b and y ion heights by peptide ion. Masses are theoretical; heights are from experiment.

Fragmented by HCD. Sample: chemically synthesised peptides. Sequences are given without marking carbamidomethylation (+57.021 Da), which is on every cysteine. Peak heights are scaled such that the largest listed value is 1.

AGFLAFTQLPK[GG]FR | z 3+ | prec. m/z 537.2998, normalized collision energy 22
129.066,0.05 = b2;
175.119,0.02 = y1;
276.134,0.30 = b3;
322.187,0.03 = y2;
331.193,0.34 = y4(2+);
387.735,0.08 = y5(2+);
389.218,0.15 = b4;
451.764,0.04 = y6(2+);
460.255,0.12 = b5;
502.288,0.16 = y7(2+);
564.325,0.03 = y3;
575.822,0.29 = y8(2+);
607.324,0.05 = b6;
611.341,0.57 = y9(2+);
661.378,1.00 = y4;
667.883,0.46 = y10(2+);
708.372,0.04 = b7;
741.417,0.17 = y11(2+);
769.928,0.17 = y12(2+);
774.462,0.15 = y5;
836.430,0.18 = b8;
902.521,0.06 = y6;
949.514,0.05 = b9;
1003.568,0.05 = y7;
1150.637,0.01 = y8

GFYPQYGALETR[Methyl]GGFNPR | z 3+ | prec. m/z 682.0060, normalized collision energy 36
175.119,0.04 = y1;
205.097,0.08 = b2;
272.172,0.08 = y2;
368.160,0.02 = b3;
459.749,0.21 = y8(2+);
524.270,0.06 = y9(2+);
580.812,0.07 = y10(2+);
590.305,0.01 = y5;
616.331,0.06 = y11(2+);
644.841,0.44 = y12(2+);
647.326,0.12 = y6;
726.373,0.85 = y13(2+);
790.402,0.44 = y14(2+);
817.443,0.01 = y7;
838.929,1.00 = y15(2+);
918.490,0.01 = y8;
920.460,0.06 = y16(2+)

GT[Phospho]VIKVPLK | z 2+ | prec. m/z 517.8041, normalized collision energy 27
147.113,0.62 = y1;
239.043,0.03 = b2;
260.197,0.06 = y2;
338.111,0.03 = b3;
349.252,0.04 = y6(2+);
357.250,0.66 = y3;
388.209,0.02 = b7(2+);
398.786,0.28 = y7(2+);
451.195,0.05 = b4;
456.318,0.37 = y4;
579.290,0.03 = b5;
584.413,0.59 = y5;
678.359,0.09 = b6;
697.497,1.00 = y6;
796.565,0.16 = y7;
888.495,0.08 = b8

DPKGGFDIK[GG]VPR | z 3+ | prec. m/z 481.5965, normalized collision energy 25
175.119,0.08 = y1;
186.124,0.02 = y3(2+);
213.087,0.03 = b2;
272.172,0.86 = y2;
301.650,0.06 = b6(2+);
307.193,0.44 = y4(2+);
341.182,0.03 = b3;
359.164,0.15 = b7(2+);
363.735,0.55 = y5(2+);
371.240,1.00 = y3;
398.203,0.02 = b4;
415.706,0.02 = b8(2+);
421.248,0.06 = y6(2+);
455.225,0.02 = b5;
494.782,0.05 = y7(2+);
523.293,0.03 = y8(2+);
536.775,0.18 = b9(2+);
551.804,0.08 = y9(2+);
586.309,0.09 = b10(2+);
602.293,0.55 = b6;
613.378,1.00 = y4;
615.851,0.12 = y10(2+);
664.378,0.05 = y11(2+);
717.320,0.62 = b7;
726.462,0.09 = y5;
830.404,0.32 = b8;
841.489,0.03 = y6;
1072.542,0.02 = b9

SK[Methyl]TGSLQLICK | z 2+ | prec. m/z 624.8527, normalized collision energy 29
147.113,0.14 = y1;
230.150,0.16 = b2;
307.143,1.00 = y2;
358.701,0.04 = b7(2+);
415.243,0.07 = b8(2+);
420.228,0.16 = y3;
533.312,0.12 = y4;
588.335,0.06 = b6;
661.370,0.04 = y5;
716.394,0.30 = b7;
829.478,0.78 = b8;
918.508,0.15 = y8;
942.562,0.71 = b9;
1019.555,0.51 = y9;
1102.593,0.14 = b10

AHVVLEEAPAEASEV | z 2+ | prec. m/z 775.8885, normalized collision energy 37
118.086,0.07 = y1;
209.103,0.61 = b2;
247.129,0.06 = y2;
308.172,1.00 = b3;
334.161,0.04 = y3;
389.708,0.06 = b7(2+);
405.198,0.01 = y4;
407.240,0.63 = b4;
425.227,0.09 = b8(2+);
473.753,0.08 = b9(2+);
509.272,0.03 = b10(2+);
520.324,0.35 = b5;
573.793,0.03 = b11(2+);
649.367,0.31 = b6;
702.330,0.05 = y7;
778.409,0.48 = b7;
849.446,0.84 = b8;
946.499,0.03 = b9;
1017.536,0.08 = b10;
1146.579,0.04 = b11;
1217.616,0.01 = b12

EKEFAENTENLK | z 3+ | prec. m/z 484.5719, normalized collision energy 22
147.113,0.11 = y1;
258.145,0.05 = b2;
260.197,0.06 = y2;
302.669,0.17 = y5(2+);
303.150,0.03 = b5(2+);
359.690,0.24 = y6(2+);
367.671,0.10 = b6(2+);
374.240,0.19 = y3;
387.187,0.03 = b3;
424.211,0.10 = y7(2+);
424.693,0.05 = b7(2+);
459.730,0.06 = y8(2+);
475.217,0.08 = b8(2+);
503.282,0.60 = y4;
533.264,0.02 = y9(2+);
534.256,0.06 = b4;
597.786,0.02 = y10(2+);
604.330,0.81 = y5;
653.302,0.02 = b11(2+);
661.833,0.05 = y11(2+);
718.373,1.00 = y6;
734.336,0.16 = b6;
847.416,0.16 = y7

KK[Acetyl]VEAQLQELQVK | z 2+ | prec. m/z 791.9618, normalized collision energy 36
147.113,0.80 = y1;
246.181,0.77 = y2;
299.208,1.00 = b2;
363.711,0.11 = b6(2+);
374.240,0.43 = y3;
398.276,0.49 = b3;
420.253,0.30 = b7(2+);
484.282,0.30 = b8(2+);
487.324,0.75 = y4;
527.319,0.26 = b4;
548.803,0.38 = b9(2+);
598.356,0.49 = b5;
616.366,0.52 = y5;
726.414,0.93 = b6;
744.425,0.35 = y6;
839.499,0.84 = b7;
857.509,0.42 = y7;
967.557,0.41 = b8;
985.568,0.12 = y8;
1056.605,0.53 = y9;
1096.600,0.68 = b9;
1185.647,0.62 = y10;
1209.684,0.41 = b10;
1284.716,0.88 = y11;
1337.742,0.12 = b11;
1454.821,0.23 = y12